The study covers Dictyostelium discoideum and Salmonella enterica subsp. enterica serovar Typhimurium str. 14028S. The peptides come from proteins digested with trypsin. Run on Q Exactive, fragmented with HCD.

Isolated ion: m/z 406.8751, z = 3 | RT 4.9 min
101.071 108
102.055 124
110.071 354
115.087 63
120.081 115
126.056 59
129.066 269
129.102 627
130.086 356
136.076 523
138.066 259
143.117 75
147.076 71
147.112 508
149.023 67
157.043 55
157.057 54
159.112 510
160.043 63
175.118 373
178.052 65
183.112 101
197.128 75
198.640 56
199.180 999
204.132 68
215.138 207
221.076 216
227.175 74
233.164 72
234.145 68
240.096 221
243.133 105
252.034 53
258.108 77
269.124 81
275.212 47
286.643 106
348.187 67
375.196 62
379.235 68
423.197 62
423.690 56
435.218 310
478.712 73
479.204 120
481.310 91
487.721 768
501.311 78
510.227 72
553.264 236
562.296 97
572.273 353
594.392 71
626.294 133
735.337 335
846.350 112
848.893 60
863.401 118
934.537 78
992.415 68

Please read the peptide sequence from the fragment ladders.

The precursor's neutral mass is 1217.603 Da, given m/z 406.8751 and charge 3+.

Starting from water plus a proton (19.018), the y series reads from the C-terminus:
y1 147.112: +128.094 = K
y2 234.145: +87.033 = S
y3 348.187: +114.042 = N
y4 435.218: +87.031 = S
y5 572.273: +137.055 = H
y6 735.337: +163.064 = Y
y7 863.401: +128.064 = Q
The gap from the last y ion to the whole peptide (MH+) is 355.21, which corresponds to a stretch that the mass alone does not identify

What the steps support is {355.21}QYHSNSK; they leave the rest open.

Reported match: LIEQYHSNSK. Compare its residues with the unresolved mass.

355.21 = LIE (calculated 355.211)
Its calculated mass is 1217.604 Da, and the precursor gives 1217.603.

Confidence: firm, 99%
Identified fragments:
ion	m/z
a2	199.180
y8-18^2	487.721
y1-18	129.102
immonium Y	136.076
y1	147.112
y1-17	130.086
immonium H	110.071
y5	572.273
y6	735.337
y4	435.218
y9^2	553.264
int. EQ-18	240.096
int. IE-28	215.138
immonium E	102.055
y7	863.401
immonium Q	101.071
y5^2	286.643
int. IE	243.133
int. EQ	258.108
b2	227.175
y2	234.145
y3	348.187
y7-18^2	423.197
y7-17^2	423.690